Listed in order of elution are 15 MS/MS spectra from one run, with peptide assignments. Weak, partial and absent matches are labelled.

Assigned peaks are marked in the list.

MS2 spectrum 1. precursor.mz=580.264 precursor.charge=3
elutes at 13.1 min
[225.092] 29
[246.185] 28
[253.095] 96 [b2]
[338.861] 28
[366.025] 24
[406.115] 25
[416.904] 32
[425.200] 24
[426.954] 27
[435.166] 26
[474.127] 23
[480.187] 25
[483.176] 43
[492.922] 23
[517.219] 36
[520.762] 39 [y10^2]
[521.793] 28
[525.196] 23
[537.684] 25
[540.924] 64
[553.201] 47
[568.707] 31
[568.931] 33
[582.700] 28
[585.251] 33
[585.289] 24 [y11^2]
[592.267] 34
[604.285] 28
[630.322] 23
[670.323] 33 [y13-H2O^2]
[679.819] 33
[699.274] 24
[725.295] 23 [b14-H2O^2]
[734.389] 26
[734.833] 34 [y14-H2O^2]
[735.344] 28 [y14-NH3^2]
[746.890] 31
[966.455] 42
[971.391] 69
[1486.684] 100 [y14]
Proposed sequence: DHESTEGPGTGQDRPR - 0.60; or other - 0.40

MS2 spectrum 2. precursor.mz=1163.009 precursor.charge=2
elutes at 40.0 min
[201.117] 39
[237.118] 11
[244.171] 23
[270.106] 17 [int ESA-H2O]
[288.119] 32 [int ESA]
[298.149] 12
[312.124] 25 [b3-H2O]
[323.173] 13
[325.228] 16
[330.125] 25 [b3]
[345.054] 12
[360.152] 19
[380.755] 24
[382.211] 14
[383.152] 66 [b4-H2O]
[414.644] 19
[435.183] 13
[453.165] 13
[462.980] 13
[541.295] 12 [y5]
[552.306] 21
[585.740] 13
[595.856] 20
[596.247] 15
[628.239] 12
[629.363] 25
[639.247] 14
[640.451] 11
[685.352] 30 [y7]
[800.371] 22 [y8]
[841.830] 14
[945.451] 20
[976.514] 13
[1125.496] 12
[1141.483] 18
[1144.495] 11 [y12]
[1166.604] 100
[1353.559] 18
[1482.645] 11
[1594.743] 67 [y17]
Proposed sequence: (+42.01)-AESAESGGPPGAQDSAADSGPAEPK - 0.90

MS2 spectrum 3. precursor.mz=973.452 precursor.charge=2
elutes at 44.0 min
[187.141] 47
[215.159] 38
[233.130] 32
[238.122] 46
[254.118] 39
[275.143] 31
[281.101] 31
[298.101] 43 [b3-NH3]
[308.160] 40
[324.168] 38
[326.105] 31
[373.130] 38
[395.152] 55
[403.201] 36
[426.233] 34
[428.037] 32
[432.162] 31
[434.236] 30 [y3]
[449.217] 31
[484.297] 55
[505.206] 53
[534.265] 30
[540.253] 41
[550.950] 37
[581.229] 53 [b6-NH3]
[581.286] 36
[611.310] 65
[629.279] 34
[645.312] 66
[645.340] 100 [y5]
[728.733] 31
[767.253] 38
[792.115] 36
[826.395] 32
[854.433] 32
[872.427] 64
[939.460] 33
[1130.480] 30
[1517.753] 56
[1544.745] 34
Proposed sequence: NEADPAYGQQVQPNTWK - 0.60; or other - 0.40

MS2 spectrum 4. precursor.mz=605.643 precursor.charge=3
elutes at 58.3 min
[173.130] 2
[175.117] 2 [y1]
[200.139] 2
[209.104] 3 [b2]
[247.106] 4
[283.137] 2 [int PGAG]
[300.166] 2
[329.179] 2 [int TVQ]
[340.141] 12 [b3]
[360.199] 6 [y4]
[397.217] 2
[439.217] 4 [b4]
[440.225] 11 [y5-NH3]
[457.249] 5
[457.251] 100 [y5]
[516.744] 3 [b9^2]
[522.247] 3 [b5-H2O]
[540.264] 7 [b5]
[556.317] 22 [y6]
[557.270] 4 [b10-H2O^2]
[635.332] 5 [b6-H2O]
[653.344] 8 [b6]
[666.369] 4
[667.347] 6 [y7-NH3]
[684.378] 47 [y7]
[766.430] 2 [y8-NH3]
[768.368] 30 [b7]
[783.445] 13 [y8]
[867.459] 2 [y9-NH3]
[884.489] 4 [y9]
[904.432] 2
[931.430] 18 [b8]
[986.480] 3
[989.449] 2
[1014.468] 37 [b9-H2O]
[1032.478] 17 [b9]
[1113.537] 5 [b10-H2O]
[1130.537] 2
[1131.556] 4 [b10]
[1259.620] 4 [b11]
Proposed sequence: AHMVTLDYTVQVPGAGR - 0.99

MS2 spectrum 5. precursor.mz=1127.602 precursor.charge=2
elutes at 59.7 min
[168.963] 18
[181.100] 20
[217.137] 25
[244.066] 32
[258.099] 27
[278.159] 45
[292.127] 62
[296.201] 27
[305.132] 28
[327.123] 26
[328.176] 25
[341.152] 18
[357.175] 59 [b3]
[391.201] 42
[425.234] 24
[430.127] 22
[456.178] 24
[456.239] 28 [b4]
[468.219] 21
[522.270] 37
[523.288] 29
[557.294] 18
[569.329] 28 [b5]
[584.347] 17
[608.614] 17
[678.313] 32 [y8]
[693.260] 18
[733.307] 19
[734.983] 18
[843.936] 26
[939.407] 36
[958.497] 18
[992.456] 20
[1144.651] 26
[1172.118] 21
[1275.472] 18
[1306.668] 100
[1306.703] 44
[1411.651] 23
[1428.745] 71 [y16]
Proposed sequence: VQEVLKEPDGGLVVLSGGGTSGR - 0.60; or other - 0.40

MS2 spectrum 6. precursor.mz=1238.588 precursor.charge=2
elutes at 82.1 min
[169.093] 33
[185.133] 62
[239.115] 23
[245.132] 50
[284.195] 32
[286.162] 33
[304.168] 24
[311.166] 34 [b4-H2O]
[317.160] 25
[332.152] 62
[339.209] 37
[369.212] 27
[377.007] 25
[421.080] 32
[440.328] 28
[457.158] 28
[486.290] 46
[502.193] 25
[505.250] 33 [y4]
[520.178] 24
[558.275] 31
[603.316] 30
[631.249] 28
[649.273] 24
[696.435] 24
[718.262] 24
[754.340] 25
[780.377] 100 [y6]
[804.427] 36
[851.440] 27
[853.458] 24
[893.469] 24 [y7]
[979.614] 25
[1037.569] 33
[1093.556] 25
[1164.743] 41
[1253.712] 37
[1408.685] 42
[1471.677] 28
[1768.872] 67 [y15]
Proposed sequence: AVTGYTDPYTGEQISLFQAMQR - 0.60; or other - 0.40

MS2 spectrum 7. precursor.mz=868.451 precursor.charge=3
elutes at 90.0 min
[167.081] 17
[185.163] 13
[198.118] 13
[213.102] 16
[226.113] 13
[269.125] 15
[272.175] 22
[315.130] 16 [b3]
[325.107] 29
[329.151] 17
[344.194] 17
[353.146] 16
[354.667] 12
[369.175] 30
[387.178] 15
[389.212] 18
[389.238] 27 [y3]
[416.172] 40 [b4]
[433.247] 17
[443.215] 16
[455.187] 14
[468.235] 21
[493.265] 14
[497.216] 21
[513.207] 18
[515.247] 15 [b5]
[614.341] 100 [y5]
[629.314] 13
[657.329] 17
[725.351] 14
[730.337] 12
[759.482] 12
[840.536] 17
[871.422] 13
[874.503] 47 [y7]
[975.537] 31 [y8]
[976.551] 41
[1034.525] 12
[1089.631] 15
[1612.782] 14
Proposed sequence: GQETVGTLDLGGASTQITFLPQLEK - 0.90

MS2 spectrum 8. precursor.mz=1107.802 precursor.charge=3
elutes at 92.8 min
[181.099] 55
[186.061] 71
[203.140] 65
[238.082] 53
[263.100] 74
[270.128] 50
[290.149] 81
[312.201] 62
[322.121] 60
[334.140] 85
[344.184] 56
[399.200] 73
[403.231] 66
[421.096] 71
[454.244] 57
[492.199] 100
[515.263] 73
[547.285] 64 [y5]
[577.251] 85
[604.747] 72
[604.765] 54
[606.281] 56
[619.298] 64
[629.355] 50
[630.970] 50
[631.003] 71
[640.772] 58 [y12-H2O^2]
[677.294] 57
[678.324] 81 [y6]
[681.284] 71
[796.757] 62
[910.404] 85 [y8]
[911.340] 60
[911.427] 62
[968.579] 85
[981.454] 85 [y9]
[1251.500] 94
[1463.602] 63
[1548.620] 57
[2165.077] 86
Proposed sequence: GWWDGKEEFDFAAAYSYTDTATMMTSPSR - 0.60; or other - 0.40

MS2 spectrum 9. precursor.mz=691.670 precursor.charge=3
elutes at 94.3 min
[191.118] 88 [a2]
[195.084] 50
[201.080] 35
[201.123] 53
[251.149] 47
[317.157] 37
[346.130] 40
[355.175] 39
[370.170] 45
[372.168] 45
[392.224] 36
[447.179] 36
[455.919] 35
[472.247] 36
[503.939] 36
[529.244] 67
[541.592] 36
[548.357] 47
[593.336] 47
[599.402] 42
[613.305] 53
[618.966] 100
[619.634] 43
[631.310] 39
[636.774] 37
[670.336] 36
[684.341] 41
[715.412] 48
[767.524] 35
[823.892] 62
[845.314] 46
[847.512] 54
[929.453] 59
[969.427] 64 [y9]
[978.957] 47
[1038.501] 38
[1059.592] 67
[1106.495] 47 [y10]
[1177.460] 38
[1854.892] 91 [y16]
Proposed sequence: AFPLFMFLHGGYWQSGSK - 0.60; or other - 0.40

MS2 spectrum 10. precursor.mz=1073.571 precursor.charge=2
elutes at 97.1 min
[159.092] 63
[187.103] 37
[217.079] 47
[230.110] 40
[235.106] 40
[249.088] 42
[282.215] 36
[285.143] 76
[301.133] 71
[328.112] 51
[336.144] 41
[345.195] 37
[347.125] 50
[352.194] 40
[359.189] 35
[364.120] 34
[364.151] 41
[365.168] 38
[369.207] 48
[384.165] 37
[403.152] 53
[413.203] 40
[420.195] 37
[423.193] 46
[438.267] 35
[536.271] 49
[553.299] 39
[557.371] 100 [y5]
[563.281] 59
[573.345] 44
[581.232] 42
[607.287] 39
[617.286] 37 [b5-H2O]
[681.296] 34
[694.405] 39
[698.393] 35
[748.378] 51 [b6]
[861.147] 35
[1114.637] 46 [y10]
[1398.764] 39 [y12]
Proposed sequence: EYLQTLHFDTLLDGVILR - 0.60; or other - 0.40

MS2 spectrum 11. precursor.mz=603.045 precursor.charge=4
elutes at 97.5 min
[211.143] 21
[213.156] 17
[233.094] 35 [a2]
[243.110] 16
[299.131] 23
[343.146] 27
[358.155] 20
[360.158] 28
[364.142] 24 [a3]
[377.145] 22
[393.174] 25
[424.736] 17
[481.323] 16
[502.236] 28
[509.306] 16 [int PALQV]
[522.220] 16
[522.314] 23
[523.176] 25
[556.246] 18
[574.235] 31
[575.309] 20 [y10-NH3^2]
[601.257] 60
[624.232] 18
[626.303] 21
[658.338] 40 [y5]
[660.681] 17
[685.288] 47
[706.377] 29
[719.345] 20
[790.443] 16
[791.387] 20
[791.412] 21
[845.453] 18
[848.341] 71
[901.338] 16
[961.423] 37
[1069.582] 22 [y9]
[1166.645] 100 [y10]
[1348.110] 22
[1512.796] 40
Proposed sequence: EMMEDFTFVIPALQVAHFQR - 0.60; or other - 0.40

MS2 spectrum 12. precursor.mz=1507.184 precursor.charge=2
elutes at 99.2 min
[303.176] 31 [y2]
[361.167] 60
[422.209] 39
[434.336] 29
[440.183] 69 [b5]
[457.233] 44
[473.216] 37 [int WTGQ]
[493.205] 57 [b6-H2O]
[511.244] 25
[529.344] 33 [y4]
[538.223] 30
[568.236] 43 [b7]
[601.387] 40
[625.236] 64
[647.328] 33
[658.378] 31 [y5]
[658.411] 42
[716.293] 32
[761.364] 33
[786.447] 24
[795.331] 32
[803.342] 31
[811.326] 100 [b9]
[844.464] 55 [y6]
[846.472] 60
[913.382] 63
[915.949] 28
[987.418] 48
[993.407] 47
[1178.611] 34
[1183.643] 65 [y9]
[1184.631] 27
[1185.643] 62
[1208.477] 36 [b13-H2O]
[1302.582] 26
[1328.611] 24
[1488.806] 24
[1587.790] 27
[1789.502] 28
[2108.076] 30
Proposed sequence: (-17.03)-QAGEAAGGWTGQESLSDSDPEIWELLQR - 0.90

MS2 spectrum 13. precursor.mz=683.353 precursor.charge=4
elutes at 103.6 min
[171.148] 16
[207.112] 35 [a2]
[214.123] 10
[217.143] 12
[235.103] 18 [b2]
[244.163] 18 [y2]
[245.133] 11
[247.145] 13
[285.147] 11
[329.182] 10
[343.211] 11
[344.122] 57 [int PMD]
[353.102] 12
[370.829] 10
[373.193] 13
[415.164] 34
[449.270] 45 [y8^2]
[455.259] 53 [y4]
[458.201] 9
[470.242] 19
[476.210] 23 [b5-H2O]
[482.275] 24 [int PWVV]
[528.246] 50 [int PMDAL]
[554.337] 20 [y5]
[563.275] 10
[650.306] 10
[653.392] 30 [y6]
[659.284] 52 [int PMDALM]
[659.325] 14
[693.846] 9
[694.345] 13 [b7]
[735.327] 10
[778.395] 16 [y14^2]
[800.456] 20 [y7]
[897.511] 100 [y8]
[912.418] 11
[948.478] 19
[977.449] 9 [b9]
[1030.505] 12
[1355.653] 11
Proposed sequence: SFGTTISPWVVPMDALMPFVVPNPK - 0.90

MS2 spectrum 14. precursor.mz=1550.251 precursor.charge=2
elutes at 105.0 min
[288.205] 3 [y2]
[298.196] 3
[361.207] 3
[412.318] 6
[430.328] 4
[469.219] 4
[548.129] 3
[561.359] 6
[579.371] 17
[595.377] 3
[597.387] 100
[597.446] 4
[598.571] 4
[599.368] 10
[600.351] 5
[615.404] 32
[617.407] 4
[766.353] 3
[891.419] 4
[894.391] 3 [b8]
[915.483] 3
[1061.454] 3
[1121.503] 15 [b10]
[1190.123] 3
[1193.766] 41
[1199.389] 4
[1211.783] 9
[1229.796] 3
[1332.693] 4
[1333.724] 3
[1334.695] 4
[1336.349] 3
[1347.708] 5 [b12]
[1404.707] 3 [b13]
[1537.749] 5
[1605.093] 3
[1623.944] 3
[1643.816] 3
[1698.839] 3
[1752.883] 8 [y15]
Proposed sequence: SELSSNFEQVILGMMTPTVLYDVQELR - 0.60; or other - 0.40

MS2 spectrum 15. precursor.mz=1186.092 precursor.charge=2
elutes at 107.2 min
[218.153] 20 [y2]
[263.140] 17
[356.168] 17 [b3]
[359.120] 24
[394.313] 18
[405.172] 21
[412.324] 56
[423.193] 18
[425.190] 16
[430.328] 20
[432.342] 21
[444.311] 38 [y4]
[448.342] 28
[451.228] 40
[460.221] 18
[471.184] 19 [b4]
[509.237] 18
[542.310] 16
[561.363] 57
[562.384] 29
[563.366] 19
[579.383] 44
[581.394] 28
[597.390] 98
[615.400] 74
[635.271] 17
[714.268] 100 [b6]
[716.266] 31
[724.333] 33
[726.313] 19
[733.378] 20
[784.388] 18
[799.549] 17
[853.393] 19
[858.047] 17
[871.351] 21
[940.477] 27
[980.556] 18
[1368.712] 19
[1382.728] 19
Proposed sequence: (-17.03)-QLMDNEVLM(+15.99)AFTSYATIILAK - 0.90

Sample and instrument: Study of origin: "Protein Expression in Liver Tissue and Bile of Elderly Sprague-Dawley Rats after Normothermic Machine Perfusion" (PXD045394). Sample: Rattus norvegicus. Conditions of this sample: strain: Sprague-Dawley; material: liver tissue. Proteolysis: trypsin. Instrument: impact II.